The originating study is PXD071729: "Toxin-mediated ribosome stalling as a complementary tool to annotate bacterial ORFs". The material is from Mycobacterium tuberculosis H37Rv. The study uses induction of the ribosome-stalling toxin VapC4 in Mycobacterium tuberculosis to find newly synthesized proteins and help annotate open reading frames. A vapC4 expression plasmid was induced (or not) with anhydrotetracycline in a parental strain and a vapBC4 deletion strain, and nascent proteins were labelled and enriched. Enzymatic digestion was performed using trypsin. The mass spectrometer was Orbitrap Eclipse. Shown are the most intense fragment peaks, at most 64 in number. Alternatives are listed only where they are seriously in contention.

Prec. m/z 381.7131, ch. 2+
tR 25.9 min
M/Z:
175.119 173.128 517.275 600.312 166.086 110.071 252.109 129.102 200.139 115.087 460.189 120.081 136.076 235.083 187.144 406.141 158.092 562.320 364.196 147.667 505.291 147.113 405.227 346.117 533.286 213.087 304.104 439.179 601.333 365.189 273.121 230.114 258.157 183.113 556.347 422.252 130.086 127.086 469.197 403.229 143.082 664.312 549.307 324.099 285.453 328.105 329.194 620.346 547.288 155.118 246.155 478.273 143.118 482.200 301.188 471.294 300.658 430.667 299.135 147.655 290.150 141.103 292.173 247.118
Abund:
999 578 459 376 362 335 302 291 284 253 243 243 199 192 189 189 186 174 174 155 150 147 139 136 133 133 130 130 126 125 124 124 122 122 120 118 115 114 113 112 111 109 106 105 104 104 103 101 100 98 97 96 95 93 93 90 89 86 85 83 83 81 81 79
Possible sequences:
  AAAALM(+15.99)AK: fairly high
Modifications: oxidation on M6
Monoisotopic mass: 761.4106 Da
Precursor error: +1.4 ppm
Bonds covered: 5 of 7
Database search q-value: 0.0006
Protein match: DNA-binding transcriptional activator DevR/DosR (devR, P9WMF9)
Organism: Mycobacterium tuberculosis
Precursor neutral mass: 761.412 Da
Order not shown by the fragments: M6-A7
Peak labels:
- a2, 115.087
- y1-H2O, 129.102
- y1-NH3, 130.086
- b2, 143.082
- y1, 147.113
- y2-H2O, 200.139
- y3-CH4SO, 301.188
- y3, 365.189
- y4, 478.273
- y5, 549.307
- y6-CH4SO, 556.347
- y6, 620.346